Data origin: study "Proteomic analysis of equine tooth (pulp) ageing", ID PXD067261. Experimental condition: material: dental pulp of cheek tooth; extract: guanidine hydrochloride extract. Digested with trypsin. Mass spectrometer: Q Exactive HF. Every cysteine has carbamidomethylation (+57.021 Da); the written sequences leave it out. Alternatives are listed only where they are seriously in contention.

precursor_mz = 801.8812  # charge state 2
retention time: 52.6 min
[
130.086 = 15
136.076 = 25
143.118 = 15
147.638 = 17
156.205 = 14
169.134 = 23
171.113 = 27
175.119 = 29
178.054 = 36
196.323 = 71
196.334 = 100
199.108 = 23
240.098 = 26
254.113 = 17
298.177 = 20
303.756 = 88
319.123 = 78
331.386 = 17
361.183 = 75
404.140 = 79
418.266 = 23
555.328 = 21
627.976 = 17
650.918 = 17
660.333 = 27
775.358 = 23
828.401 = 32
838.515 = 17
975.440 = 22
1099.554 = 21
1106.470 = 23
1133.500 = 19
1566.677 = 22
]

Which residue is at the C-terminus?
Arginine, R.

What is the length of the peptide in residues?
It has 15 residues.

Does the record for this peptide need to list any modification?
No, nothing to report.

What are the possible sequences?
1) TPVAQMAEDAIDGER, probability 90%

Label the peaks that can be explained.
171.113 [a2], 175.119 [y1], 199.108 [b2], 298.177 [b3], 361.183 [y3], 660.333 [y6], 775.358 [y7], 828.401 [b8], 975.440 [y9]

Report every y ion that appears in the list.
y1, y3, y6, y7 and y9.